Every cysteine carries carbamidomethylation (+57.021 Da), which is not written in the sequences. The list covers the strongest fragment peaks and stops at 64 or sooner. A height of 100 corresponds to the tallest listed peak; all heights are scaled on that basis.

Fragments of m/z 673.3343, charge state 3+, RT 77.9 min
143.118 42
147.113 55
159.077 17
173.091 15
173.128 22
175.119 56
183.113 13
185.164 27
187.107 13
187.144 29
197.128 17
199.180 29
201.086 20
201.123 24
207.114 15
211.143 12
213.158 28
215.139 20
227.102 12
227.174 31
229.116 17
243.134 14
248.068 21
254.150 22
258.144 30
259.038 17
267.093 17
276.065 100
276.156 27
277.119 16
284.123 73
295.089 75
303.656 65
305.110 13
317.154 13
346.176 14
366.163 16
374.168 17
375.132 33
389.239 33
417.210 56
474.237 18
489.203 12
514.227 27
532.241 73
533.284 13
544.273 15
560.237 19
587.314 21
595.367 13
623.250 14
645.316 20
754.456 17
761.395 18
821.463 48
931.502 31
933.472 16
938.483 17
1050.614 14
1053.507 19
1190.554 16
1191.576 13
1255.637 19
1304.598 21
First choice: DCVLIINHDTGEYVLEK, 0.99
PTMs: only the fixed ones
Elemental formula: C88H140N22O30S
Explained intensity: 28%
Bond coverage: 9 of 16
Source protein: ELL-associated factor 1 (EAF1, Q96JC9)
Species: Homo sapiens
Neutral mass: 2016.981 Da
Matched peaks: 147.113 is y(1)+ | 248.068 is a(2)+ | 258.144 is y(2)-H2O+ | 276.065 is b(2)+ | 276.156 is y(2)+ | 375.132 is b(3)+ | 389.239 is y(3)+ | 474.237 is b(8)-H2O++ | 532.241 is b(9)-NH3++ | 938.483 is y(8)+ | 1053.507 is y(9)+ | 1190.554 is y(10)+ | 1304.598 is y(11)+

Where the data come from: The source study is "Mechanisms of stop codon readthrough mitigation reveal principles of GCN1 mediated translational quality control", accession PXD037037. Species listed for the study: Caenorhabditis elegans and Homo sapiens. Protease used: trypsin. Fragmentation by HCD; spectra measured on Q Exactive HF.